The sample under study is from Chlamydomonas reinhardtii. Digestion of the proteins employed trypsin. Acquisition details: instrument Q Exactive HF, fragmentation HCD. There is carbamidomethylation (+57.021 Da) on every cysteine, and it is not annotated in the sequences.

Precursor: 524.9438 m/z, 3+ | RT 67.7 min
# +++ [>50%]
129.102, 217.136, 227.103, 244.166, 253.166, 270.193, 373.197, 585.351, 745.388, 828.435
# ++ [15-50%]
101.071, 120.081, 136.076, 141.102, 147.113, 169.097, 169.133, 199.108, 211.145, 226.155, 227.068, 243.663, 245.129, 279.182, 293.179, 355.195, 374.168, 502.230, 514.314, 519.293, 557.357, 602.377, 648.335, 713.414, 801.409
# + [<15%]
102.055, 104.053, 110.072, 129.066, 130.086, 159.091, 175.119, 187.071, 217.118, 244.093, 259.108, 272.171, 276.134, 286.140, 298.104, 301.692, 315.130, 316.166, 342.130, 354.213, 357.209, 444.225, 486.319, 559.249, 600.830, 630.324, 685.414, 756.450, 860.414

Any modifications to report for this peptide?
No.

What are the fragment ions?
147.113 -> y1 +K | 244.166 -> y2 +P | 519.293 -> y4 +FQ | 648.335 -> y5 +E | 745.388 -> y6 +P | 373.197 -> y6²⁺ | 860.414 -> y7 +D | 270.193 -> b2 +IR | 514.314 -> b4 +PF | 585.351 -> b5 +A | 293.179 -> b5²⁺ | 713.414 -> b6 +Q | 357.209 -> b6²⁺ | 828.435 -> b7 +D | 129.102 -> y1-H2O | 130.086 -> y1-NH3 | 226.155 -> y2-H2O | 354.213 -> y3-H2O | 355.195 -> y3-NH3 | 630.324 -> y5-H2O | 253.166 -> b2-NH3 | 175.119 -> b3-H2O²⁺ | 486.319 -> a4 | 557.357 -> a5 | 685.414 -> a6 | 199.108 -> internal PE-CO | 227.103 -> internal PE | 244.093 -> internal QD | 245.129 -> internal PF | 276.134 -> internal FQ | 315.130 -> internal AQD | 316.166 -> internal PFA | 342.130 -> internal DPE | 374.168 -> internal PEF | 444.225 -> internal PFAQ | 502.230 -> internal PEFQ | 559.249 -> internal PFAQD | 101.071 -> immonium Q | 102.055 -> immonium E | 120.081 -> immonium F

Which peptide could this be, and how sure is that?
IRPFAQDPEFQPK
Match probability: 99%

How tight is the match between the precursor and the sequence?
Taking 524.9438 as the calculated m/z, the error equals 0.0 ppm.